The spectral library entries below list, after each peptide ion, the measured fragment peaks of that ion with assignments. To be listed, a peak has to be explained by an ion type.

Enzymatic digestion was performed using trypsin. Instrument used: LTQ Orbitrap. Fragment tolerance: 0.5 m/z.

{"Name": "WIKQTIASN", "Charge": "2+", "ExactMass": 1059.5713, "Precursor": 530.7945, "data": [[203.1,10,"y2-NH3"],[220.0,26,"y2"],[272.1,28,"a2"],[291.1,15,"y3"],[300.1,13,"b2"],[522.1,100,"precursor-H2O²⁺"],[752.5,9,"b6-H2O"],[761.6,66,"y7"],[762.7,15,"y7 isotope"],[770.5,21,"b6"],[771.7,10,"b6 isotope"],[841.6,52,"b7"],[842.7,11,"b7 isotope"],[928.6,19,"b8"]]}
P(correct): 99%